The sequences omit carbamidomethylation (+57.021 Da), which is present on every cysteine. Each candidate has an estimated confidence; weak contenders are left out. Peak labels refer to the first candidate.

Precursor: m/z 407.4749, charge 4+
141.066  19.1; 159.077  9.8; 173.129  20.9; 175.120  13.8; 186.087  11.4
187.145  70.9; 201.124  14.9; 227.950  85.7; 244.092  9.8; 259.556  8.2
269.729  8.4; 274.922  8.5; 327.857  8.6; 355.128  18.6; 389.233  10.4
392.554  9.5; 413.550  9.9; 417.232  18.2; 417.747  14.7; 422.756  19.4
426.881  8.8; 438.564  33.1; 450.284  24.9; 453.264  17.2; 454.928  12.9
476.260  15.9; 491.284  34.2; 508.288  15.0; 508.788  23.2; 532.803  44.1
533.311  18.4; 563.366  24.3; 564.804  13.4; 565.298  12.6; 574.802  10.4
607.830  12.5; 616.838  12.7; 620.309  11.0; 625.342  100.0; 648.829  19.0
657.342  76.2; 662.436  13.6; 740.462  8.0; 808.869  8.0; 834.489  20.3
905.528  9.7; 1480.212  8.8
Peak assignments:
- y1, 175.12
- y7 2+, 422.76
- y8 2+, 491.28
- y8 3+, 327.86
- y9 2+, 564.80
- y11 2+, 657.34
- y11 3+, 438.56
- y12 3+, 476.26
- b2, 201.12
- b12 2+, 648.83
- y9-CH4SO 2+, 532.80
- y10-NH3 2+, 620.31
- y11-CH4SO 2+, 625.34
- a2, 173.13
Shortlist:
1. VTLGQM[+15.9949]HGLLTERR | 99%
Mods: oxidation on M6
Formula: C68H119N23O21S
Calculated monoisotopic mass: 1625.8672 Da
Mass error: +2.0 ppm
Explained intensity: 42%
Bonds covered: 7 of 13
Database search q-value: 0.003
Order not fixed by the main ion series: V1-T2, G4-Q5, G8-E12

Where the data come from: Species in the dataset: Mus musculus and Heterocephalus glaber. Sample details: extract: in-gel tryptic digest. Protease: trypsin. Instrument used: Orbitrap Exploris 480. Fragmentation used: HCD.